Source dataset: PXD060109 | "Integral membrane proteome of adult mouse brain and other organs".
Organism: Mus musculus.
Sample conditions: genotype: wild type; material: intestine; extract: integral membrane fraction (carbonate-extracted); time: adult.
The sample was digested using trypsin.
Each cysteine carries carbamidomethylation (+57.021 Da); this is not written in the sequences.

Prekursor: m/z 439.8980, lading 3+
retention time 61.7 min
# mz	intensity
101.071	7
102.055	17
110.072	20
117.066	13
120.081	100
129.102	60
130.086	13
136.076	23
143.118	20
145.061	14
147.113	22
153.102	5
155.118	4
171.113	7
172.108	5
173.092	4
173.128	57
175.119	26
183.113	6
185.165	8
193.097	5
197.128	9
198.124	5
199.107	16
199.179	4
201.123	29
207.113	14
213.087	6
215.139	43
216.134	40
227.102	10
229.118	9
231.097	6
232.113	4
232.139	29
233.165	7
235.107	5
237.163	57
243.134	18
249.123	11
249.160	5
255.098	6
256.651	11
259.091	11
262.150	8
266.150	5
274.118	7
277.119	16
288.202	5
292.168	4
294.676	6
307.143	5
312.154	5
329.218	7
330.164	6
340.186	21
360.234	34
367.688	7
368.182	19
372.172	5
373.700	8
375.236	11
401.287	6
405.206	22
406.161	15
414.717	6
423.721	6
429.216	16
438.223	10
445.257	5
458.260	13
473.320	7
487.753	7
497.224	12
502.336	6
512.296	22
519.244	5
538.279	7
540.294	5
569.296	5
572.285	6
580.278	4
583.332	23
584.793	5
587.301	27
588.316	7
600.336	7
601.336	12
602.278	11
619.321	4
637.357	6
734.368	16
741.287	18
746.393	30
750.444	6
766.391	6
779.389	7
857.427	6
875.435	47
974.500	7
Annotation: 875.44 y7, 215.14 a2, 746.39 y6, 175.12 y1, 583.33 y5, 136.08 imm. Y, 512.30 y4, 110.07 imm. H, 243.13 b2, 102.06 imm. E, 429.22 y7-H2O++, 375.24 y3, 256.65 y4++, 438.22 y7++, 373.70 y6++, 262.15 y2, 538.28 y9++, 974.50 y8, 487.75 y8++, 857.43 y7-H2O, 330.16 int. ETV, 572.29 b5, 312.15 int. ETV-H2O, 292.17 y5++
Candidate sequences: {"LETVEYAHISR": 0.99}
Mods: none | Monoisotopic mass: 1316.6725 Da | Precursor mass error: -0.2 ppm | Share of listed intensity explained: 27% | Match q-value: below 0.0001 | From protein: Beta-1,3-galactosyl-O-glycosyl-glycoprotein beta-1,6-N-acetylglucosaminyltransferase 4 (Gcnt4, E9Q649) | Protein positions: 193-203